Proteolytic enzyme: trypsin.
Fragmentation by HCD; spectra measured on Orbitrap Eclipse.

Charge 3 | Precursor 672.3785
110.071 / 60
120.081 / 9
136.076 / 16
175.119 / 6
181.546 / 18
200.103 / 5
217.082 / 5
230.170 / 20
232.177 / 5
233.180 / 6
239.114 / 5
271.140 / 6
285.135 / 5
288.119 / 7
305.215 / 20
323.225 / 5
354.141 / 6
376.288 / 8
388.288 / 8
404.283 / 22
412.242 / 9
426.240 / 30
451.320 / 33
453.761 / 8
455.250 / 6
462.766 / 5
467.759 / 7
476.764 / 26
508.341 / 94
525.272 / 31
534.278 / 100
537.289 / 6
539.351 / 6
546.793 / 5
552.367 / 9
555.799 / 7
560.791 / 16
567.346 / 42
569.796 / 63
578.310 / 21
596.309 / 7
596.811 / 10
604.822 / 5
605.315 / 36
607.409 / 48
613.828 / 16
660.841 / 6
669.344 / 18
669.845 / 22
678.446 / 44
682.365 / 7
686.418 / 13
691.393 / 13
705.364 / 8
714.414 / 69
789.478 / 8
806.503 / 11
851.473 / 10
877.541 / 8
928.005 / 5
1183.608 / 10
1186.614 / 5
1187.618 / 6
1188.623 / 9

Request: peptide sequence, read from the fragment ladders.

For precursor m/z 672.3785 and charge 3+: neutral mass 2014.114 Da.

y ions in order from the C-terminus, measured from water plus a proton (19.018):
y1 451.320: +432.302 = K(+304.21)
y2 508.341: +57.021 = G
y3 607.409: +99.068 = V
y4 678.446: +71.037 = A
y5 806.503: +128.057 = Q
y6 877.541: +71.038 = A
Gap from the last y ion to MH+: 1137.58 = a gap, left open

Here is the b series, read from the N-terminus and starting from a proton (1.007):
b1 404.283: +403.276 = V with the terminal +304.21
b2 567.346: +163.063 = Y
b3 714.414: +147.068 = F
b4 851.473: +137.059 = H

Across the two ladders, b 851.473 to the complement of y 877.541: 287.11 = a gap that could be T + W

Sequence with mass gaps: [TMTpro]-VYFH{287.11}AQAVGK[TMTpro].

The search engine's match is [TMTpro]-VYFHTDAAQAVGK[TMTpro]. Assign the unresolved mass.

287.11 = TDA (calculated 287.112)
Calculated mass 2014.113 Da; observed 2014.114 Da.

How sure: 99%
Peak labels:
H immonium 110.071
F immonium 120.081
Y immonium 136.076
int(AQ) 200.103
int(TD) 217.082
int(HT) 239.114
int(AAQ) 271.140
int(FH) 285.135
int(TDA) 288.119
tag ion 305.215
int(HTD) 354.141
a1 376.288
b1 404.283
b4²⁺ 426.240
y1 451.320
b5-H2O²⁺ 467.759
b5²⁺ 476.764
y2 508.341
b6-H2O²⁺ 525.272
b6²⁺ 534.278
a2 539.351
b7-H2O²⁺ 560.791
b2 567.346
b7²⁺ 569.796
b8-H2O²⁺ 596.309
b8-H2O²⁺+i 596.811
b8²⁺ 605.315
y3 607.409
b9²⁺ 669.344
b9²⁺+i 669.845
y4 678.446
a3 686.418
b3 714.414
y5-NH3 789.478
y5 806.503
b4 851.473
y6 877.541